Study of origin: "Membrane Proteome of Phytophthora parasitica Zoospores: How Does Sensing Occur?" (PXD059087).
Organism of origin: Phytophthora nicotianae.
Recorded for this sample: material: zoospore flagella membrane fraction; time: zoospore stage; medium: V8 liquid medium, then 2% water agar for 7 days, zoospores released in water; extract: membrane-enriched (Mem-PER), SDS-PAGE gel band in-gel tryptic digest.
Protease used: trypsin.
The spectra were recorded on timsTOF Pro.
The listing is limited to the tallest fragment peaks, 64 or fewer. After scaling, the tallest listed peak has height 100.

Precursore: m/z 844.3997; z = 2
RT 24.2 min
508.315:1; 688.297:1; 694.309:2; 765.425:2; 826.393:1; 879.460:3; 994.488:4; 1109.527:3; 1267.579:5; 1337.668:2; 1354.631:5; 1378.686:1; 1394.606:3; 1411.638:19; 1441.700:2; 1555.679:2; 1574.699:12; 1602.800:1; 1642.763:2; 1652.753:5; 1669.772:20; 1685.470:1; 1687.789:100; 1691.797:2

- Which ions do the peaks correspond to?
  508.315 [y4], 765.425 [y6], 879.460 [y7], 994.488 [y8], 1109.527 [y9], 1267.579 [y11], 1354.631 [y12], 1411.638 [y13], 1574.699 [y14], 694.309 [b7], 1394.606 [y13-NH3], 1687.789 [precursor]

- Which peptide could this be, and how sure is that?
  IYGSGTDN[+0.9840]NEQFTLK
P(correct): 90%
Alternative assignments: IYGSGTDNN[+0.9840]EQFTLK (5%)
The peaks do not settle the modification site.

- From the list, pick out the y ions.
  y4, y6, y7, y8, y9, y11, y12, y13 and y14.